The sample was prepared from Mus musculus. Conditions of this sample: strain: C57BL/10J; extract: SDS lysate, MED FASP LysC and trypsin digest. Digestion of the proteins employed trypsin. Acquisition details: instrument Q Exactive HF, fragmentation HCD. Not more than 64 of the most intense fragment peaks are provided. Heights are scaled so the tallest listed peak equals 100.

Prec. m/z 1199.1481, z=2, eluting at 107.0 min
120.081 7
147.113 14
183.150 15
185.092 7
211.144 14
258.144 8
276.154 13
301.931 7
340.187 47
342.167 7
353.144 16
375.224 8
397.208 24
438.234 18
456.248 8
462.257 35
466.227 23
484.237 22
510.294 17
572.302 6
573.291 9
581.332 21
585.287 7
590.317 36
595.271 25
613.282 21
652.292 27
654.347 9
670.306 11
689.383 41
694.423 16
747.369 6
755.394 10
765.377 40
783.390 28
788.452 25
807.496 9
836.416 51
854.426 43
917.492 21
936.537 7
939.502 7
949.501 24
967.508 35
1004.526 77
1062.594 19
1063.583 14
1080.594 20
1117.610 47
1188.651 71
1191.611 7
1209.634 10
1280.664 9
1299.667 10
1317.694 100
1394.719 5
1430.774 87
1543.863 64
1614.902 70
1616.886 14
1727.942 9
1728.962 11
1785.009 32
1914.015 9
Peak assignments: 147.113 is y1, 276.154 is y2, 375.224 is y3, 462.257 is y4, 590.317 is y5, 689.383 is y6, 788.452 is y7, 917.492 is y8, 1004.526 is y9, 1117.610 is y10, 1188.651 is y11, 1317.694 is y12, 1430.774 is y13, 1543.863 is y14, 1614.902 is y15, 1785.009 is y17, 1062.594 is y20 2+, 484.237 is b5, 613.282 is b6, 670.306 is b7, 783.390 is b8, 854.426 is b9, 967.508 is b10, 1080.594 is b11, 1209.634 is b12, 1280.664 is b13, 258.144 is y2-H2O, 572.302 is y5-H2O, 573.291 is y5-NH3, 1299.667 is y12-H2O, 353.144 is b4-H2O, 466.227 is b5-H2O, 595.271 is b6-H2O, 652.292 is b7-H2O, 765.377 is b8-H2O, 836.416 is b9-H2O, 949.501 is b10-H2O, 1191.611 is b12-H2O, 456.248 is a5, 585.287 is a6, 755.394 is a8, 183.150 is internal PL-CO, 185.092 is internal SP, 211.144 is internal PL, 340.187 is internal PLE, 397.208 is internal PLEG, 510.294 is internal PLEGL, 581.332 is internal PLEGLA
Rank 1: EGSPLEGLALLEALSEVVQSVEK, 99%
Protein match: Elongator complex protein 1 (Elp1, Q7TT37)
Organism: Mus musculus
Precursor neutral mass: 2396.282 Da
Order not shown by the fragments: E1-S3, P4-L5